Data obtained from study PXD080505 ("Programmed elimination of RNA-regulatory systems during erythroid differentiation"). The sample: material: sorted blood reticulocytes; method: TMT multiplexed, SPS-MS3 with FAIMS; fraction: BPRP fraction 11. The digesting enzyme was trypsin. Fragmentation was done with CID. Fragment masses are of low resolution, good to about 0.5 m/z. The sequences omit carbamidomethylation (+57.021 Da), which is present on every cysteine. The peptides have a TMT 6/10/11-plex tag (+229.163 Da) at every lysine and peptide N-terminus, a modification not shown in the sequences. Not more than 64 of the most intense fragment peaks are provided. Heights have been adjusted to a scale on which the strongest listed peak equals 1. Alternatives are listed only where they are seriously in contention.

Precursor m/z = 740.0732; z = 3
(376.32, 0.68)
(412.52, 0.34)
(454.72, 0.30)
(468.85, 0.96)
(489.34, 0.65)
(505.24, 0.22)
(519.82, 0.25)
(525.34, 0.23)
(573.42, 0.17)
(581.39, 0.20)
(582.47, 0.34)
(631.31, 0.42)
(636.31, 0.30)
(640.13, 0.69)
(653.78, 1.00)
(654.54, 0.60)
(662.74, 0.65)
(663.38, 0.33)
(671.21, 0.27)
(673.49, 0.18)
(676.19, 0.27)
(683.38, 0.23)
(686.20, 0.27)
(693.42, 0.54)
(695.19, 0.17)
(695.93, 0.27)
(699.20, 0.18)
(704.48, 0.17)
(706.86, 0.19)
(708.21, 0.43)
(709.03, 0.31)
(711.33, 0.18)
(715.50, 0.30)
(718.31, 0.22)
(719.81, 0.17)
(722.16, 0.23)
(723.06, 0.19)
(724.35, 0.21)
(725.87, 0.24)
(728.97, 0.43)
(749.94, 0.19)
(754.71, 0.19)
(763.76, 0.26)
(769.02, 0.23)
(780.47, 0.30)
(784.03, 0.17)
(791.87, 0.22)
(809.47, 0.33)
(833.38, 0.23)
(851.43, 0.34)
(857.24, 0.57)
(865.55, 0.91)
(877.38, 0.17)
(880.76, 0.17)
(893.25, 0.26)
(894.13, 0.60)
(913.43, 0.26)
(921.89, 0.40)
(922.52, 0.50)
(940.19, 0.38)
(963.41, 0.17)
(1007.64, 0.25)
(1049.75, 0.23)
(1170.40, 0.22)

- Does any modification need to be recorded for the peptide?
  Negative.

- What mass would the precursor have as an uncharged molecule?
  That works out to 2217.198 Da: (m/z − 1.00728) × 3.

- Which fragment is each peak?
  - 376.32: y1
- 468.85: b6++
- 489.34: y2
- 525.34: b7++
- 573.42: b8-H2O++
- 581.39: b3
- 582.47: b8++
- 636.31: y3
- 640.13: b9++
- 693.42: y4
- 719.81: b10++
- 780.47: y5
- 791.87: b12++
- 865.55: b13++
- 921.89: b14++
- 1049.75: b7

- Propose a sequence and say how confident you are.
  {"ITHQNIINDCSGFIK": "high"}

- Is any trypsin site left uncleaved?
  The peptide contains none.

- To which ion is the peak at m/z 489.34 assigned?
  Ion: y2. m/z: 489.34. Corresponds to the last 2 residues (IK), charge 1+.

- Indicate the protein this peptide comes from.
  Long-chain-fatty-acid--CoA ligase 1 (Acsl1, P41216, Mus musculus), residues 289 to 303.